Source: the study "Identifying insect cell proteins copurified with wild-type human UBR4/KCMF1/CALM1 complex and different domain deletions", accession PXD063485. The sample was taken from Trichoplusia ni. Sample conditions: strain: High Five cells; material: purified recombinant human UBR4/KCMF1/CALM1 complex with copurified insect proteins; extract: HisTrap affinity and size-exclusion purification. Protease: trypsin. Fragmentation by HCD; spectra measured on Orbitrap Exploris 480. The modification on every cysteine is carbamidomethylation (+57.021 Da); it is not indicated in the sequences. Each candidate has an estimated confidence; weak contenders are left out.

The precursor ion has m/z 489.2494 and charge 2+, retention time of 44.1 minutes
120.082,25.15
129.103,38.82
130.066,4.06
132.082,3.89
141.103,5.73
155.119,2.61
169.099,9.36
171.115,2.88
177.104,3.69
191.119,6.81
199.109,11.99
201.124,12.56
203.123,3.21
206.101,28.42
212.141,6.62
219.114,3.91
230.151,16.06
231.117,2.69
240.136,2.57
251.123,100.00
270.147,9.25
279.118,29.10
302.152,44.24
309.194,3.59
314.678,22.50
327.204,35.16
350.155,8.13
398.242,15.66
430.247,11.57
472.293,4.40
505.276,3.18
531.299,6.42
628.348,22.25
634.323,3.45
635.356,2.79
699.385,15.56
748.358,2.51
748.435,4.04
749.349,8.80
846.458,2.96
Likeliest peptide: MFAPTKPW - 99%
Mods: none
Calculated monoisotopic mass: 976.4841 Da
Mass error: +0.2 ppm
Share of listed intensity explained: 76%
Backbone bonds with an ion: 6 of 7
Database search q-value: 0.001
Protein: 60S ribosomal protein L4 (LOC113508986, A0A7E5X5U8)
Location: 104-111
Precursor neutral mass: 976.484 Da
Identified fragments:
302.15: y2
430.25: y3
531.30: y4
628.35: y5
314.68: y5^2
699.39: y6
846.46: y7
279.12: b2
350.16: b3
251.12: a2
141.10: AP-CO internal
169.10: AP internal
171.12: PT-CO internal
191.12: FA-CO internal
199.11: PT internal
212.14: TK-H2O internal
219.11: FA internal
230.15: TK internal
270.15: APT internal
309.19: PTK-H2O internal
327.20: PTK internal
398.24: APTK internal
120.08: imm(F)